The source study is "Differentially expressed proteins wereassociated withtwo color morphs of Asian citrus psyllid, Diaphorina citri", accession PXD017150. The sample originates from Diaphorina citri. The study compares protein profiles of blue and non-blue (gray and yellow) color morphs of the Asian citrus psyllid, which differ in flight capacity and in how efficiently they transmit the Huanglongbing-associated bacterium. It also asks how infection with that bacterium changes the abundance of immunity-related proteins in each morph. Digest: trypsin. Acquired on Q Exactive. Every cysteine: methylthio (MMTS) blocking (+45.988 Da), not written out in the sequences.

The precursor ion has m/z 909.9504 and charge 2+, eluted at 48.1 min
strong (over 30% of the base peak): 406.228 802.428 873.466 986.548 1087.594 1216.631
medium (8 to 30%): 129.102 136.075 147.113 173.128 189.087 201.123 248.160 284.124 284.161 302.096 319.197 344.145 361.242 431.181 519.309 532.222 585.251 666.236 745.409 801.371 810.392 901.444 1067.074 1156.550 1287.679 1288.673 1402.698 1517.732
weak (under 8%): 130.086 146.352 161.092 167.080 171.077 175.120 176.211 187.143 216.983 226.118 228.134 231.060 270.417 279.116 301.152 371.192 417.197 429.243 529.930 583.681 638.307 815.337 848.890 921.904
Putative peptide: TSLDDAETLAGPELSATK - 0.99
Calculated mass: 1817.8895 Da
Precursor mass error: -1.8 ppm
Matched intensity: 78%
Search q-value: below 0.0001
Source protein: Laminin subunit alpha (LOC103516182, A0A3Q0J7K8)
Organism: Diaphorina citri
Measured neutral mass: 1817.886 Da
Stretches of unproven order: T1-S2, P12-E13
Marked peaks: 129.102 (y1-H2O), 130.086 (y1-NH3), 147.113 (y1), 161.092 (a2), 171.077 (b2-H2O), 173.128 (internal-SL-CO), 189.087 (b2), 201.123 (internal-SL), 226.118 (internal-AGP), 231.060 (internal-DD), 248.160 (y2), 284.124 (internal-GPE), 284.161 (b3-H2O), 302.096 (internal-DDA), 319.197 (y3), 344.145 (internal-LDD), 406.228 (y4), 417.197 (b4), 519.309 (y5), 532.222 (b5), 585.251 (b6-H2O), 745.409 (y7), 802.428 (y8), 815.337 (b8-H2O), 873.466 (y9), 901.444 (parent-NH3^2), 986.548 (y10), 1087.594 (y11), 1216.631 (y12), 1287.679 (y13), 1288.673 (y13 M+1), 1402.698 (y14), 1517.732 (y15)